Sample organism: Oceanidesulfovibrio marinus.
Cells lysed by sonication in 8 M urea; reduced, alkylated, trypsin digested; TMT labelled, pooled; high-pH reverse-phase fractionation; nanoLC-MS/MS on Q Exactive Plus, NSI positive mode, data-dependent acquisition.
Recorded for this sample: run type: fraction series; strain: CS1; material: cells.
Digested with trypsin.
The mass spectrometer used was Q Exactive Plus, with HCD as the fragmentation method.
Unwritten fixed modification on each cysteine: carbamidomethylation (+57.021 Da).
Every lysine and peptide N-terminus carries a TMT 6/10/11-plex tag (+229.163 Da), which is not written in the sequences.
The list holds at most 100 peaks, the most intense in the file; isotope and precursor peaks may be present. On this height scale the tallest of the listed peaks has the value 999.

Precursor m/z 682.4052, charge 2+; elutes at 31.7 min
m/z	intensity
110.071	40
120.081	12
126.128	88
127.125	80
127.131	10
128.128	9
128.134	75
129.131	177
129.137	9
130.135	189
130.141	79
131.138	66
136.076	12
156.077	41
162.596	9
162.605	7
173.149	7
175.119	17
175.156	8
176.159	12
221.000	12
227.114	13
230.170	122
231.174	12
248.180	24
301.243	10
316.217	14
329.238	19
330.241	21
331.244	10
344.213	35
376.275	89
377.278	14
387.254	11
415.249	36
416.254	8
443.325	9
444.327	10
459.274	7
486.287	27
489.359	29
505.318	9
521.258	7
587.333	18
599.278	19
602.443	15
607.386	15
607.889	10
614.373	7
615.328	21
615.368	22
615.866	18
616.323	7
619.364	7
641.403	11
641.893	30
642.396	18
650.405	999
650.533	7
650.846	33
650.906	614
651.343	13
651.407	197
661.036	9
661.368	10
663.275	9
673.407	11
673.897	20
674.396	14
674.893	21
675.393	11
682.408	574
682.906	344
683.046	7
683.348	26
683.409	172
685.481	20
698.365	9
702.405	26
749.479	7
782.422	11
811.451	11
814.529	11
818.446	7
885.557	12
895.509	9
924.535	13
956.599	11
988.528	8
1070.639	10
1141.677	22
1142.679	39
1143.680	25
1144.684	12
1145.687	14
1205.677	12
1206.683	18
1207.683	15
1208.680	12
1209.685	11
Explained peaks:
- 126.128: tag reporter
- 127.125: tag reporter
- 127.131: tag reporter
- 128.128: tag reporter
- 128.134: tag reporter
- 129.131: tag reporter
- 129.137: tag reporter
- 130.135: tag reporter
- 130.141: tag reporter
- 131.138: tag reporter
- 230.170: tag ion
- 231.174: tag ion M+1
- 316.217: a1
- 344.213: b1
- 376.275: y1
- 377.278: y1 M+1
- 387.254: a2
- 415.249: b2
- 416.254: b2 M+1
- 486.287: b3
- 489.359: y2
- 587.333: a4
- 602.443: y3
- 615.328: b4
- 650.405: precursor-64^2
- 650.906: precursor-64^2 M+1
- 651.407: precursor-64^2 M+2
- 673.897: precursor-17^2
- 674.396: precursor-17^2 M+1
- 674.893: precursor-17^2 M+2
- 675.393: precursor-17^2 M+3
- 682.408: precursor^2
- 682.906: precursor^2 M+1
- 683.409: precursor^2 M+2
- 685.481: y4-64
- 698.365: b5-64
- 749.479: y4
- 811.451: b6-64
- 885.557: y6-64
- 924.535: b7-64
- 956.599: y7-64
- 988.528: b7
Matches:
1) NAAEM[Oxidation]LLK, probability 90%
Mods: oxidation on M5; Chemical formula: C54[13C]8H108N12[15N]2O17S; Monoisotopic mass: 1362.7947 Da; Error: +0.9 ppm; Intensity explained: 83%; Backbone bonds with an ion: 7 of 7; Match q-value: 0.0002; From protein: ABC transporter substrate-binding protein (DQK91_13695, A0A6P1ZF97); Position in protein: 45-52; Species: Oceanidesulfovibrio marinus; Neutral mass: 1362.796 Da; Stretches of unproven order: none